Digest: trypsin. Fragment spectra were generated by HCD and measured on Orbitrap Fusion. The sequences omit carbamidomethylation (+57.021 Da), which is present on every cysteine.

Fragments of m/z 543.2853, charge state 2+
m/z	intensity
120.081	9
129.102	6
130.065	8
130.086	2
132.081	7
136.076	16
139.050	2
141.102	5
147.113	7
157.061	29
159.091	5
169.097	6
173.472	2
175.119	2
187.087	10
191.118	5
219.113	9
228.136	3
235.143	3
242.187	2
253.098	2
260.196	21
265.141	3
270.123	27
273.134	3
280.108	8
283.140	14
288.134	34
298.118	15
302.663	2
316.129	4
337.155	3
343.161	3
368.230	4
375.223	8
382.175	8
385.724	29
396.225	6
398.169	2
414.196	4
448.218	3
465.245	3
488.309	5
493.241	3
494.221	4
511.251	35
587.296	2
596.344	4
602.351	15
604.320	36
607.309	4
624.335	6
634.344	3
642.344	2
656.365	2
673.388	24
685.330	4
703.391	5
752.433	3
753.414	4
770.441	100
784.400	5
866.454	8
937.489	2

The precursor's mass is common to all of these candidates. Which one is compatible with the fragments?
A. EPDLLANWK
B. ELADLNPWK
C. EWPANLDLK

Option C: EWPANLDLK.

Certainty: near certain
Fragment ions: 770.441 y7; 511.251 int(PANLD); 288.134 a2; 385.724 y7++; 673.388 y6; 260.196 y2; 298.118 b2-H2O; 602.351 y5; 283.140 int(PAN); 375.223 y3; 147.113 y1; 624.335 int(PANLDL); 396.225 int(PANL); 169.097 int(PA); 129.102 y1-H2O; 141.102 int(PA-CO); 159.091 W immonium; 488.309 y4; 753.414 y7-NH3; 316.129 b2; 414.196 int(ANLD); 343.161 int(NLD); 752.433 y7-H2O; 228.136 int(NL); 130.086 y1-NH3; 656.365 y6-NH3; 242.187 y2-H2O